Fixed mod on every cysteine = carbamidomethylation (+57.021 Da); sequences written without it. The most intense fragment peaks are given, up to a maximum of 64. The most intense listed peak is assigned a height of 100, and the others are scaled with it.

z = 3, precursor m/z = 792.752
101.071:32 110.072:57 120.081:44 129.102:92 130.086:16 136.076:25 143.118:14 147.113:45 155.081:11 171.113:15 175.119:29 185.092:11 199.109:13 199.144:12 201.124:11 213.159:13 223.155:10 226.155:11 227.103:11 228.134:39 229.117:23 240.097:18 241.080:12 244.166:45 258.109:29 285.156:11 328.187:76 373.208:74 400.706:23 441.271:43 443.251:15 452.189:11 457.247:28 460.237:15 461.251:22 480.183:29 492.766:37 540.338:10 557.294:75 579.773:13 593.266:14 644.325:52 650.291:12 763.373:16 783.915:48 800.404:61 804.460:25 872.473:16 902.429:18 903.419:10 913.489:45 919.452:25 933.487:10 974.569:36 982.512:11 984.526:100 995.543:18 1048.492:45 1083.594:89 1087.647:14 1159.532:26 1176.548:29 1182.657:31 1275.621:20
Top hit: QVIHPNQIAVVQEQFSPSPEK via the M+1 peak
Match probability: 0.80
Fragment assignments:
984.53	b9-NH3
129.10	y1-H2O
1083.59	b10-NH3
557.29	y5
373.21	y3
800.40	b7-NH3
110.07	imm(H)
644.33	y6
783.92	b14-H2O^2
913.49	b8-NH3
147.11	y1
1048.49	y9
120.08	imm(F)
228.13	b2
492.77	b9-NH3^2
101.07	a1
1182.66	b11-NH3
1176.55	y10
258.11	internal QE
457.25	b8-NH3^2
1159.53	y10-NH3
919.45	y8
400.71	b7-NH3^2
461.25	b4-NH3
1275.62	y11
902.43	y8-NH3
240.10	internal QE-H2O
130.09	y1-NH3
171.11	internal AV
460.24	y4
143.12	internal AV-CO
213.16	internal VI
579.77	y10-H2O^2
199.11	internal PE-CO
199.14	internal VV
185.09	internal SP
227.10	internal PE

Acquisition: In terms of species, the sample is from Homo sapiens. The sample: material: liver tissue; method: LC-MS/MS, Q Exactive HF. Enzyme: trypsin. Ion dissociation was performed by HCD.